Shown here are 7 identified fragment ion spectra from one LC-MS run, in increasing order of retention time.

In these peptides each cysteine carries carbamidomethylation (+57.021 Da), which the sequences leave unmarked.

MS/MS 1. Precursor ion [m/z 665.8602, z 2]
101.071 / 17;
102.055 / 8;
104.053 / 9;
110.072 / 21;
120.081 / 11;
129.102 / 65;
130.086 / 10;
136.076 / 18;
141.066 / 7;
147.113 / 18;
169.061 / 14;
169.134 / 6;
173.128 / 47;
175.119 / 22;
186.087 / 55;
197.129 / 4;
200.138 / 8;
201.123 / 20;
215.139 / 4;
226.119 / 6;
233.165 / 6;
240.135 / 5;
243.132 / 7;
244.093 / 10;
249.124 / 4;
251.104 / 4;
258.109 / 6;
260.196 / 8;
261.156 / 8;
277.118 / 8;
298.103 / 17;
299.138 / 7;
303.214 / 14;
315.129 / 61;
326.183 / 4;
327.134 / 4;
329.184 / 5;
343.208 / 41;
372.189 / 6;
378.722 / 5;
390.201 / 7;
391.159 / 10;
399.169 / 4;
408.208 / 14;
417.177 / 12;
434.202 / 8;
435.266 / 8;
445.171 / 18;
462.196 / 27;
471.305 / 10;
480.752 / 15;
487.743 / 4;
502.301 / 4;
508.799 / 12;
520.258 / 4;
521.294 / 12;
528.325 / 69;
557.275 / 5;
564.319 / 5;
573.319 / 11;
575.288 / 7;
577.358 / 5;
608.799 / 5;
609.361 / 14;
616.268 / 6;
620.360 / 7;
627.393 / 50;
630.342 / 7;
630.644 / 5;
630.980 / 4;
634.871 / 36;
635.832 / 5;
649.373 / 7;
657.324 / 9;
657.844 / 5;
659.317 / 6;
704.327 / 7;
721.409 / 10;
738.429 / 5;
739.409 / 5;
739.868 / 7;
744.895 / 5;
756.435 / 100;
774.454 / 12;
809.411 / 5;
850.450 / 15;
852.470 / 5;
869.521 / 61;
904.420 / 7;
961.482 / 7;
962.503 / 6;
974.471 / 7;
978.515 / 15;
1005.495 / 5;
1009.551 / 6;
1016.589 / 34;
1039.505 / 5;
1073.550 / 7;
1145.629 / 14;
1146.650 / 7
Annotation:
- y1 +R, 175.119
- y3 +PA, 343.208
- y4 +K, 471.305
- y5 +G, 528.325
- y6 +V, 627.393
- y7 +E, 756.435
- y7(2+), 378.722
- y8 +I, 869.521
- y8(2+), 435.266
- y9 +F, 1016.589
- y9(2+), 508.799
- y10 +E, 1145.629
- y10(2+), 573.319
- y11(2+) +N, 630.342
- b2 +AN, 186.087
- b3 +E, 315.129
- b4 +F, 462.196
- b5 +I, 575.288
- b6 +E, 704.327
- y3-NH3, 326.183
- y7-H2O, 738.429
- y7-NH3, 739.409
- y10-H2O(2+), 564.319
- b2-NH3, 169.061
- b3-NH3, 298.103
- b4-NH3, 445.171
- b5-H2O, 557.275
- a4, 434.202
- IE-CO internal, 215.139
- IE internal, 243.132
- NE internal, 244.093
- EF-CO internal, 249.124
- EF internal, 277.118
- EFI-H2O internal, 372.189
- EFI internal, 390.201
- NEF internal, 391.159
- immonium E, 102.055
- immonium F, 120.081
Best hit: ANEFIEVGKPAR
Certainty: confident
Share of listed intensity explained: 54% | Organism: Nasonia vitripennis | Measured neutral mass: 1329.706 Da

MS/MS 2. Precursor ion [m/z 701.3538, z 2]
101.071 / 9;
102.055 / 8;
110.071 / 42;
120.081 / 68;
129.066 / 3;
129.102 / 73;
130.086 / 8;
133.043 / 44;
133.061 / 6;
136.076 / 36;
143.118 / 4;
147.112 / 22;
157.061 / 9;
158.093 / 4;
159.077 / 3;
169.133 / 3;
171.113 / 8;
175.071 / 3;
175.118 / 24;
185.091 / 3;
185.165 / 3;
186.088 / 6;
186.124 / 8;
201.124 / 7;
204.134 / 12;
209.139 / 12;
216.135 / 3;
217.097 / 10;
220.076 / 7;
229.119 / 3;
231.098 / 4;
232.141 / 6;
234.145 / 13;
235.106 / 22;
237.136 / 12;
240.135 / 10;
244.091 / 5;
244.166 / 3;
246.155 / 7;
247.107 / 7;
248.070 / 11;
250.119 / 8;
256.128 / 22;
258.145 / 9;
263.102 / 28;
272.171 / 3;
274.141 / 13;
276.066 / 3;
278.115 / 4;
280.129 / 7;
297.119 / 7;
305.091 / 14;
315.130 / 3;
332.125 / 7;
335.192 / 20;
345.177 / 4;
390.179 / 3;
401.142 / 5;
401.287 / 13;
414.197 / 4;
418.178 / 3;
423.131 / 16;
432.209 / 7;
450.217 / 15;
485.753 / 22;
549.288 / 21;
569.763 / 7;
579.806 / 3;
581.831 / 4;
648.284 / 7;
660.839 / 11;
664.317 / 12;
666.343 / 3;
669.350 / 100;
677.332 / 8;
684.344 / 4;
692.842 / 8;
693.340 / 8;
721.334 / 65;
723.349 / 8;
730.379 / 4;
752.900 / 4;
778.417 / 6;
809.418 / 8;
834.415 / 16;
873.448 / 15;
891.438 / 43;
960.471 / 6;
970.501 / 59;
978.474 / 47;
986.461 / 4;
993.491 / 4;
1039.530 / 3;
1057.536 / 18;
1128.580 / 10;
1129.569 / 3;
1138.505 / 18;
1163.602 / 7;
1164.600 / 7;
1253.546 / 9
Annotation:
- y1 +K, 147.112
- y2 +G, 204.134
- y6, 677.332
- y8 +PV, 873.448
- y9 +P, 970.501
- y9(2+), 485.753
- y10 +S, 1057.536
- y11 +A, 1128.580
- b2 +SS, 175.071
- b3 +V, 274.141
- b4 +A, 345.177
- b5 +S, 432.209
- y1-H2O, 129.102
- y1-NH3, 130.086
- y2-H2O, 186.124
- y3-NH3, 258.145
- y10-H2O, 1039.530
- b2-H2O, 157.061
- b3-H2O, 256.128
- b5-H2O, 414.197
- precursor-NH3(2+), 692.842
- immonium E, 102.055
- immonium C(cam), 133.043
- precursor-NH3(2+) M+1, 693.340
Best hit: SSVASPPVCLEAGK
Certainty: confident
Share of listed intensity explained: 29% | Organism: Nasonia vitripennis | Measured neutral mass: 1400.693 Da
Likely interfering peptide: FDCSGLGDVDTSK (2+, m/z 700.80): y2 234.145, b2 263.102, y3 335.192, b3 423.131, y4 450.217, y5 549.288, y6 664.317, y7 721.334, y8 834.415, y9 891.438, y10 978.474, y11 1138.505

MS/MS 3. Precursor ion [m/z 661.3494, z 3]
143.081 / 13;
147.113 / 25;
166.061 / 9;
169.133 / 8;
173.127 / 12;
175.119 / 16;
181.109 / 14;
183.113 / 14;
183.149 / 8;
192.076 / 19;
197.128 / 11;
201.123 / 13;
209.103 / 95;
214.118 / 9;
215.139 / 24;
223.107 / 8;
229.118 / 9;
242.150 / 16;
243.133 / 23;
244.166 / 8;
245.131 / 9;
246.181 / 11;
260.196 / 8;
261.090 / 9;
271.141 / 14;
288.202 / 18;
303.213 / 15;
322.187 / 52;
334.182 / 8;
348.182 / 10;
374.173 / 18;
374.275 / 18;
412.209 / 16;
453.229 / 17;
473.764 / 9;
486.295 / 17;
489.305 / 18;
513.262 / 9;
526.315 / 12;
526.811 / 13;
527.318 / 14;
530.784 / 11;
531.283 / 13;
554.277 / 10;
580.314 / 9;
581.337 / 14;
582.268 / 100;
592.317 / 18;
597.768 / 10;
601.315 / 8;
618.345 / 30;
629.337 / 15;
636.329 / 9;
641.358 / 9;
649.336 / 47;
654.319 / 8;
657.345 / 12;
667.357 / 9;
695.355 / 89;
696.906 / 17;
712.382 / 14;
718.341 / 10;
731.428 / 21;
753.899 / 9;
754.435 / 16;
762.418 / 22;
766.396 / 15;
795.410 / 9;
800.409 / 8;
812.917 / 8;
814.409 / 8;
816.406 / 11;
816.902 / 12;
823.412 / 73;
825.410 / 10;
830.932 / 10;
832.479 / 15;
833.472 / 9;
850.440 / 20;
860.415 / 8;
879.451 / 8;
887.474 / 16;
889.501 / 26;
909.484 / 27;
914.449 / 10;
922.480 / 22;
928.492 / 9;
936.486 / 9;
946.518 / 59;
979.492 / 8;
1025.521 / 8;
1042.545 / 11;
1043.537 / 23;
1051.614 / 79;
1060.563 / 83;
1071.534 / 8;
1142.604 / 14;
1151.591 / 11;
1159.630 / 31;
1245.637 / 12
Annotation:
- y1 +K, 147.113
- y2 +V, 246.181
- y3 +K, 374.275
- y4 +D, 489.305
- y5 +E, 618.345
- y6 +I, 731.428
- y7 +T, 832.479
- y8 +G, 889.501
- y9 +G, 946.518
- y9(2+), 473.764
- y10 +N, 1060.563
- y10(2+), 530.784
- y11 +V, 1159.630
- y11(2+), 580.314
- y15(2+), 830.932
- y16(2+) +I, 887.474
- b2 +AH, 209.103
- b3 +I, 322.187
- b4 +M, 453.229
- b5 +E, 582.268
- b6 +I, 695.355
- b6(2+), 348.182
- b7 +Q, 823.412
- b7(2+), 412.209
- b8 +V, 922.480
- y5-NH3, 601.315
- y10-H2O, 1042.545
- y10-NH3, 1043.537
- y11-NH3, 1142.604
- b16-NH3(2+), 860.415
- a2, 181.109
- a5, 554.277
- a6, 667.357
- TI-H2O internal, 197.128
- VN internal, 214.118
- TI internal, 215.139
- IQ internal, 242.150
- EI internal, 243.133
- IM internal, 245.131
- ME internal, 261.090
- VNG internal, 271.141
- IME internal, 374.173
- y10(2+) M+1, 531.283
Best hit: AHIMEIQVNGGTIEDKVK
Certainty: confident
Share of listed intensity explained: 59% | Organism: Nasonia vitripennis | Measured neutral mass: 1981.026 Da

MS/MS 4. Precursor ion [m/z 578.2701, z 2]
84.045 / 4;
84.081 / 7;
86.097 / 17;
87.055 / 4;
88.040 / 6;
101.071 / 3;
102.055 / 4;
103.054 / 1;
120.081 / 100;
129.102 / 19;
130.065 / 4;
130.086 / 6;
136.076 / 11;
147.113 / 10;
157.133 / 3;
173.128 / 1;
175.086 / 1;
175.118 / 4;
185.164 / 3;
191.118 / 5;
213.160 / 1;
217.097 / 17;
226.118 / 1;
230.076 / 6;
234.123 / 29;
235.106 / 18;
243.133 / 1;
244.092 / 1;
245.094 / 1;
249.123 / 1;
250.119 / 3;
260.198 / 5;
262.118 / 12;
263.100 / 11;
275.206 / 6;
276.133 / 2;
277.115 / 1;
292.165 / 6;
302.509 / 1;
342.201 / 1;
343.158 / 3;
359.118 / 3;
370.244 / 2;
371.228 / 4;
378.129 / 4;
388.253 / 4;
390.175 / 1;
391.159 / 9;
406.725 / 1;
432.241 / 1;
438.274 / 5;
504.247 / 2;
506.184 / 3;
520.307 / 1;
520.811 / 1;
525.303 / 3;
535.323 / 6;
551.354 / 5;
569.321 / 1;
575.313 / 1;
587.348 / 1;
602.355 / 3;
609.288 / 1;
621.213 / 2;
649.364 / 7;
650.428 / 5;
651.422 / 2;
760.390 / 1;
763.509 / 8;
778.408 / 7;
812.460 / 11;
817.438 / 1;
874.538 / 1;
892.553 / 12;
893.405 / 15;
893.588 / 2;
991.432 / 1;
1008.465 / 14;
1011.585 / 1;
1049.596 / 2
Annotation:
- y1 +K, 147.113
- y2 +L, 260.198
- y3 +Q, 388.253
- y4 +F, 535.323
- y5 +N, 649.364
- y6 +E, 778.408
- y8 +DD, 1008.465
- b2 +FD, 263.100
- b3 +D, 378.129
- b5 +EN, 621.213
- y1-H2O, 129.102
- y1-NH3, 130.086
- y3-H2O, 370.244
- y3-NH3, 371.228
- y6-H2O, 760.390
- b2-H2O, 245.094
- a2, 235.106
- EN internal, 244.092
- FQ internal, 276.133
- DEN internal, 359.118
- NFQ internal, 390.175
- DENF internal, 506.184
- immonium E-H2O, 84.045
- immonium K-NH3, 84.081
- immonium L/I, 86.097
- immonium N, 87.055
- immonium D, 88.040
- immonium Q, 101.071
- immonium E, 102.055
- immonium F, 120.081
Best hit: FDDENFQLK
Certainty: confident
Share of listed intensity explained: 55% | Organism: Nasonia vitripennis | Measured neutral mass: 1154.526 Da
Likely interfering peptide: NFELVLYKK (2+, m/z 577.34): b2 262.118, y2 275.206, b3 391.159, b4 504.247, y4 551.354, y6 763.509, y7 892.553

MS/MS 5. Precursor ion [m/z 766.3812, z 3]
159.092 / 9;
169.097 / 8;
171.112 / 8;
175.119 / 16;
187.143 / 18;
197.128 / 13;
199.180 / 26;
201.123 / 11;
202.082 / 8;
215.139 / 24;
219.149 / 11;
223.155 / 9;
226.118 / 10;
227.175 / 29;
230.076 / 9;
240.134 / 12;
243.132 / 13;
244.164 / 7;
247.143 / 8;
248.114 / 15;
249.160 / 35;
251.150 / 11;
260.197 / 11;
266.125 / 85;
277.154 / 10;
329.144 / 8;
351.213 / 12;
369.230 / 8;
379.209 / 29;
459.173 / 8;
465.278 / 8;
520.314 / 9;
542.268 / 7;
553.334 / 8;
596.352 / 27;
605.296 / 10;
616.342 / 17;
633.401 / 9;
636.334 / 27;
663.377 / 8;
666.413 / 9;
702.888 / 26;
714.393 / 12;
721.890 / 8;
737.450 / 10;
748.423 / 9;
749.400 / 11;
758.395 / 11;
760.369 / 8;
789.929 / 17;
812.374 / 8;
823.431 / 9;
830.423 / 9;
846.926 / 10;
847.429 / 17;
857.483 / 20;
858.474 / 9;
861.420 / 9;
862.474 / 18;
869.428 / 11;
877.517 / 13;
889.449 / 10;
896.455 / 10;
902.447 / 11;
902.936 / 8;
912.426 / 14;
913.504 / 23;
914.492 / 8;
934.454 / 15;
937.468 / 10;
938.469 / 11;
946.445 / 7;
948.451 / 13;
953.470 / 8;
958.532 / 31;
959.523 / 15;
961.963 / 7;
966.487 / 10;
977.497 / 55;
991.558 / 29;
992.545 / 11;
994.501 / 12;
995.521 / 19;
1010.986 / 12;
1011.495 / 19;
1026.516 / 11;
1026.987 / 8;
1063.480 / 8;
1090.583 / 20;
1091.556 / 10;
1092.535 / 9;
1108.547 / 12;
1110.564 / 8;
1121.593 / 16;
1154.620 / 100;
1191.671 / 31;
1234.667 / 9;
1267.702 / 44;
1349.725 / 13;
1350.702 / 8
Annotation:
- y2 +PK, 244.164
- y5 +SER, 616.342
- y8 +GAL, 857.483
- y9 +T, 958.532
- y10 +Y, 1121.593
- y11 +L, 1234.667
- y12 +D, 1349.725
- y15(2+) +DDI, 846.926
- y16(2+) +V, 896.455
- y17(2+) +N, 953.470
- y18(2+) +D, 1010.986
- y19(2+) +Y, 1092.535
- b2 +LY, 277.154
- b5 +DNV, 605.296
- a2, 249.160
- precursor-H2O(3+), 760.369
- y15(2+) M+1, 847.429
- y18(2+) M+1, 1011.495
Best hit: LYDNVDDIDLYTGALSERPK
Certainty: fairly confident
Share of listed intensity explained: 17% | Measured neutral mass: 2296.122 Da
Likely interfering peptide: IITHPNFNGNTLDNDIM(ox)LIK (3+, m/z 767.06): b2 227.175, y2 260.197, b4 465.278, y4 520.314, y5 633.401, y6 748.423, y7 862.474, y8 977.497, y9 1090.583, b10 1108.547

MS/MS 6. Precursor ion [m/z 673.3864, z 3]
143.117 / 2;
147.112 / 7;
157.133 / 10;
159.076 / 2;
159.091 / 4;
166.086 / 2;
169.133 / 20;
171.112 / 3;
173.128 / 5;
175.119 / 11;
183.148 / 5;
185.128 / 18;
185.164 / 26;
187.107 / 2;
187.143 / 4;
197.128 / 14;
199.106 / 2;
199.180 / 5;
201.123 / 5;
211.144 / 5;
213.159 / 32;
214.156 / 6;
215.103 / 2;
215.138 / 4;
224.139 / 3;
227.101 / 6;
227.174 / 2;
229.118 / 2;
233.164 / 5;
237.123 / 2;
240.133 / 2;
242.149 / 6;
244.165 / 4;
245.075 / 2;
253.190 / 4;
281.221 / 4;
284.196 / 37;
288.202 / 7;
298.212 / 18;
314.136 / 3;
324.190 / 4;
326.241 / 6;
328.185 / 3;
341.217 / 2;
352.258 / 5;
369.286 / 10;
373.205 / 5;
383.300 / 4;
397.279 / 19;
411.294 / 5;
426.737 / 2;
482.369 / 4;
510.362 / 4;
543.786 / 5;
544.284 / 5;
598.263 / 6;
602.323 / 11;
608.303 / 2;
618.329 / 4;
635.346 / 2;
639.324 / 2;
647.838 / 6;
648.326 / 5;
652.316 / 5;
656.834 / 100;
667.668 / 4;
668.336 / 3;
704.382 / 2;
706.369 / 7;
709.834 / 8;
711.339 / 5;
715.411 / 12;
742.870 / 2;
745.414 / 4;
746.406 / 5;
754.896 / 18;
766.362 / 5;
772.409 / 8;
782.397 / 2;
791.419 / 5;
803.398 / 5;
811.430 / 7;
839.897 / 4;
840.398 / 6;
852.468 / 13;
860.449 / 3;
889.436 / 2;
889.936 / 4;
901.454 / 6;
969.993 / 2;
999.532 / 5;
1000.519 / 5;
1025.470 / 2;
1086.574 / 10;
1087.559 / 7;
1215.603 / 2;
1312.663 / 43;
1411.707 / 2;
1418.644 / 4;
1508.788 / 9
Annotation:
- y1 +R, 175.119
- y2 +L, 288.202
- y5 +ANE, 602.323
- y6 +L, 715.411
- y7 +H, 852.468
- y7(2+), 426.737
- y8 +F, 999.532
- y9 +S, 1086.574
- y9(2+), 543.786
- y10 +E, 1215.603
- y10(2+), 608.303
- y11 +P, 1312.663
- y11(2+), 656.834
- y12(2+) +V, 706.369
- y13 +P, 1508.788
- y13(2+), 754.896
- y14(2+) +L, 811.430
- b2 +VL, 213.159
- b3 +A, 284.196
- b4 +L, 397.279
- b5 +L, 510.362
- y11-H2O(2+), 647.838
- y11-NH3(2+), 648.326
- a2, 185.164
- a4, 369.286
- a5, 482.369
- LA-CO internal, 157.133
- PV-CO internal, 169.133
- LP-CO internal, 183.148
- LA internal, 185.128
- PV internal, 197.128
- PE-CO internal, 199.106
- LL-CO internal, 199.180
- LP internal, 211.144
- PE internal, 227.101
- LL internal, 227.174
- LAL internal, 298.212
- PES internal, 314.136
- LALL internal, 411.294
- PESFH internal, 598.263
- y9(2+) M+1, 544.284
Best hit: VLALLPVPESFHLANELR
Certainty: confident
Share of listed intensity explained: 70% | Organism: Nasonia vitripennis | Measured neutral mass: 2017.137 Da

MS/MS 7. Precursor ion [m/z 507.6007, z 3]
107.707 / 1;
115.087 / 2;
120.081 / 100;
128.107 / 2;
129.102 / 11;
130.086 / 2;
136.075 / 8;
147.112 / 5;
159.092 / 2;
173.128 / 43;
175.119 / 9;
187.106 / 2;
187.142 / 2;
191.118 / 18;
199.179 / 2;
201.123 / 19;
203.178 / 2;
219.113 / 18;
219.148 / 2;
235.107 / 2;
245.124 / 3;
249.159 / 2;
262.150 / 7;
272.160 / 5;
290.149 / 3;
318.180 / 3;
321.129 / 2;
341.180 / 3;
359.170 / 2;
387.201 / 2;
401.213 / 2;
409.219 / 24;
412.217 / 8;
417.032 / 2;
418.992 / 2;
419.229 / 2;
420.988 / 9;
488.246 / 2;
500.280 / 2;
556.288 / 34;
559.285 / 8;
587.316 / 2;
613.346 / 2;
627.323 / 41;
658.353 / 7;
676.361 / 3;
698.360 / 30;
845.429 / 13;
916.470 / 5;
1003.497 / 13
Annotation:
- y1 +R, 175.119
- y2 +S, 262.150
- y3 +F, 409.219
- y4 +F, 556.288
- y5 +A, 627.323
- y6 +A, 698.360
- y7 +F, 845.429
- y8 +A, 916.470
- y9 +S, 1003.497
- b2 +TV, 201.123
- b3 +A, 272.160
- b4 +F, 419.229
- b7 +VSA, 676.361
- y2-NH3, 245.124
- b4-H2O, 401.213
- b6-H2O, 587.316
- b7-H2O, 658.353
- a2, 173.128
- VS internal, 187.106
- AF-CO internal, 191.118
- AF internal, 219.113
- FS internal, 235.107
- AFA internal, 290.149
- VAF internal, 318.180
- immonium F, 120.081
Best hit: TVAFVSAFAAFFSR
Certainty: confident
Share of listed intensity explained: 83% | Organism: Nasonia vitripennis | Measured neutral mass: 1519.780 Da

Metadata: Source species: Nasonia vitripennis. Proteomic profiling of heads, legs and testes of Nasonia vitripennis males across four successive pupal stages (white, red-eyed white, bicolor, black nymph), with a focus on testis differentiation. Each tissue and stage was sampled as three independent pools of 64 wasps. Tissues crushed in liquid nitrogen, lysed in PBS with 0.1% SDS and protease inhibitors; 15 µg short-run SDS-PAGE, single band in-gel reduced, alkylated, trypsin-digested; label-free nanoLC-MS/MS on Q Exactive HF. The digesting enzyme was trypsin. The spectra were recorded on Q Exactive HF.